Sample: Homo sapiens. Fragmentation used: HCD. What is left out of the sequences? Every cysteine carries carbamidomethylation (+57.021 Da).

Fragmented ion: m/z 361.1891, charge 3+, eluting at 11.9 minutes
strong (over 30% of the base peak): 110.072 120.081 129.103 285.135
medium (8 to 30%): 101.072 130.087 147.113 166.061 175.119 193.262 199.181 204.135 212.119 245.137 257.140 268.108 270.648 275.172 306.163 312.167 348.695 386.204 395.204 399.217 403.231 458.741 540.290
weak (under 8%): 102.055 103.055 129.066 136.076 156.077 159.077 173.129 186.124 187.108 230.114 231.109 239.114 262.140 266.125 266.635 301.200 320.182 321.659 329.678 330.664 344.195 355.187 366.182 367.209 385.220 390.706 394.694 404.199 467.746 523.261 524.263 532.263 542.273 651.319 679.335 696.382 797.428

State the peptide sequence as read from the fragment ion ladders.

Precursor m/z = 361.1891, charge = 3+, neutral mass = 1080.545 Da.

y-ion series, C-terminus onward, starting at 19.018 (water plus a proton):
y1 147.113: +128.095 = K
y2 204.135: +57.022 = G
y3 275.172: +71.037 = A
y4 403.231: +128.059 = Q
y5 540.290: +137.059 = H
y ion 696.382: +156.092 = a gap that may be R, or G + V (this step gives no order)
y ion 797.428: +101.046 = T
From the last y ion to the whole peptide (MH+): 284.12 = a gap that may be F + H (this step gives no order)

b ladder from the N-terminus, baseline proton = 1.007:
b2 285.135: +284.128 = a gap that may be F + H (this step gives no order)
b ion 542.273: +257.138 = a gap that may be E + K, or R + T (this step gives no order)
b ion 679.335: +137.062 = H

From these steps alone: <gap 284.128>T<gap 156.092>HQAGK.

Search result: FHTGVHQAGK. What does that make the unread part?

284.128 = FH (calculated 284.127)
156.092 = GV (calculated 156.090)
Whole peptide: calculated 1080.546 Da, measured 1080.545.

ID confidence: firm, 99%
Marked peaks: 101.072 immonium Q; 110.072 immonium H; 120.081 immonium F; 129.066 int AG; 129.103 y1-H2O; 130.087 y1-NH3; 147.113 y1; 159.077 int TG; 186.124 y2-H2O; 187.108 y2-NH3; 204.135 y2; 239.114 int HT; 257.140 a2; 266.125 int HQ; 270.648 y5²⁺; 275.172 y3; 285.135 b2; 312.167 y9³⁺; 320.182 y6²⁺; 348.695 y7²⁺; 355.187 prec-H2O³⁺; 385.220 y4-H2O; 386.204 y4-NH3; 390.706 y8-NH3²⁺; 395.204 int HTGV; 399.217 y8²⁺; 403.231 y4; 404.199 b7²⁺; 458.741 y9-H2O²⁺; 467.746 y9²⁺; 523.261 y5-NH3; 524.263 b5-H2O; 540.290 y5; 542.273 b5; 679.335 b6; 696.382 y7; 797.428 y8